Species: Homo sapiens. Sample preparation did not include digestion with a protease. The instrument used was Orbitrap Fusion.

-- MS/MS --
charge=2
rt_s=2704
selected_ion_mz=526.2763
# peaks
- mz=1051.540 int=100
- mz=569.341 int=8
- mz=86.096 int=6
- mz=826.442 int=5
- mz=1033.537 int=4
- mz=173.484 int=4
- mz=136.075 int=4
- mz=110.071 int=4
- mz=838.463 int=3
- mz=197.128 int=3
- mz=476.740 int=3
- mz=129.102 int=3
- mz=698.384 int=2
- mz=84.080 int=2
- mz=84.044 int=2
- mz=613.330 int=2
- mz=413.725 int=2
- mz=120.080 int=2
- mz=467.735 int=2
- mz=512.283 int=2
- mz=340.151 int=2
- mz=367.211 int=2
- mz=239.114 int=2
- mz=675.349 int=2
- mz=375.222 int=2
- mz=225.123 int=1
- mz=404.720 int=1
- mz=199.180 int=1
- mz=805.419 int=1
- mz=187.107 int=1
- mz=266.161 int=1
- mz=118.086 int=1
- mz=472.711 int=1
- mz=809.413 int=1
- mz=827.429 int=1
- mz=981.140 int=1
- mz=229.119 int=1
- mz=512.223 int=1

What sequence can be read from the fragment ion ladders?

The precursor has m/z 526.2763 and charge 2+, which gives a neutral mass of 1050.538 Da.

Here is the y series, read from the C-terminus and starting from water plus a proton (19.018):
y1 118.086: +99.068 = V
y3 375.222: +257.136 = possibly A + W, or E + K, or R + T (order not shown)
y4 512.283: +137.061 = H
y5 613.330: +101.047 = T
y7 827.429: +214.099 = possibly D + V (order not shown)
MH+ minus the last y ion: 224.12 = a gap of unknown composition

From the N-terminus, the b series, with one proton (1.007) as its origin:
b ion 225.123: +224.116 = a gap of unknown composition
b ion 340.151: +115.028 = D
b ion 805.419: +465.268 = a gap of unknown composition
How far from the last b ion to MH+ minus water? 228.12 = possibly D + L/I, or E + V (order not shown)

Across the two ladders, b 340.151 to the complement of y 613.330: 99.07 = V
Across the two ladders, b 805.419 to the complement of y 375.222: 128.09 = K
Across the two ladders, b 805.419 to the complement of y 118.086: 129.05 = E

Together the steps give {224.116}DVTHKEV, with each open stretch written as its mass.

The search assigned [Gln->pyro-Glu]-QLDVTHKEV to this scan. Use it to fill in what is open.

- [Gln->pyro-Glu]-QL: calculated 224.116, observed 224.116
Its calculated mass is 1050.535 Da, and the precursor gives 1050.538.

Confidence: 0.99
Annotation:
  84.044 a1
  84.080 immonium K-NH3
  86.096 immonium L/I
  110.071 immonium H
  118.086 y1
  197.128 a2
  225.123 b2
  229.119 y2-H2O
  340.151 b3
  375.222 y3
  467.735 b8²⁺
  512.283 y4
  613.330 y5
  805.419 b7
  809.413 y7-H2O
  827.429 y7
  1051.540 parent